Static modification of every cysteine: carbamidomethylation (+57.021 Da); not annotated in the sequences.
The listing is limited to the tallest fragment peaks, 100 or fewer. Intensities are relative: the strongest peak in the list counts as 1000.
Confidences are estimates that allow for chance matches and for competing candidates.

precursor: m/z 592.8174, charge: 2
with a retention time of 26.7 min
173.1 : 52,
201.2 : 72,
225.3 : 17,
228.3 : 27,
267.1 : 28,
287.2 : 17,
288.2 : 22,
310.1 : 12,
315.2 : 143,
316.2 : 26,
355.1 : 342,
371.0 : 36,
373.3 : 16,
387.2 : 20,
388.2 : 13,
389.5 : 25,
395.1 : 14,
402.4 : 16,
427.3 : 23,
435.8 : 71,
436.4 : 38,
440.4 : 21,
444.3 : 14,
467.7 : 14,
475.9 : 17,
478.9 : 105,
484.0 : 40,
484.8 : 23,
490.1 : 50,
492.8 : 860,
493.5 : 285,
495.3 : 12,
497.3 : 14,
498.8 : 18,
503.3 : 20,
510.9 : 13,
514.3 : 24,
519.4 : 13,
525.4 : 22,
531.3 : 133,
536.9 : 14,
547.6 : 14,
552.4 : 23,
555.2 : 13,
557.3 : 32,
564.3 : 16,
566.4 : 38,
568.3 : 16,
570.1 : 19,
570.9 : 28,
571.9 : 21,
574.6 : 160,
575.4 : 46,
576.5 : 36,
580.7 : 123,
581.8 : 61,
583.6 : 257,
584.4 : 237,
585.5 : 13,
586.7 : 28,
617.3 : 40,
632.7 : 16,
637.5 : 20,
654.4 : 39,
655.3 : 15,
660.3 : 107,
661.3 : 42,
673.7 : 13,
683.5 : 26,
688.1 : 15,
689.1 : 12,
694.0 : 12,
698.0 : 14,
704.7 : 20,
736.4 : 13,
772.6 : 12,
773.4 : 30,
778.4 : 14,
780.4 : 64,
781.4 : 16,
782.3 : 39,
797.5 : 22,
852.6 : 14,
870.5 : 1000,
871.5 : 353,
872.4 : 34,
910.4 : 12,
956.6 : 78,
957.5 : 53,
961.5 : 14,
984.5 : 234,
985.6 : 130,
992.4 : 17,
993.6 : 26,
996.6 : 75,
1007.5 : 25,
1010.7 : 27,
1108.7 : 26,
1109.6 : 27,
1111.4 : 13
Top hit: SLNPIEENIR (secure, 99%)
Modifications: none; Formula: C50H85N15O18; Intensity explained: 54%; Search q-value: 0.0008
Fragment assignments: 173.1: a2+, 201.2: b2+, 288.2: y2+, 315.2: b3+, 435.8: y7++, 492.8: y8++, 514.3: y4-NH3+, 525.4: b5+, 531.3: y4+, 583.6: prec-H2O++, 654.4: b6+, 655.3: b6+ iso1, 660.3: y5+, 661.3: y5+ iso1, 773.4: y6+, 870.5: y7+, 871.5: y7+ iso1, 984.5: y8+, 985.6: y8+ iso1, 1010.7: b9+

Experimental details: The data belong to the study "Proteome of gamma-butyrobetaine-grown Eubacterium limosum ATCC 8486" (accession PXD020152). The sample material stems from Eubacterium limosum. The sample: strain: ATCC 8486; genome: CP019962.1; material: cells; treatment: gamma-butyrobetaine as growth substrate; dose: 50 mM; medium: defined anaerobic low salt medium. Enzymatic digestion was performed using trypsin. Mass spectrometer used: Orbitrap Fusion. Expect fragment mass errors of up to 0.5 m/z.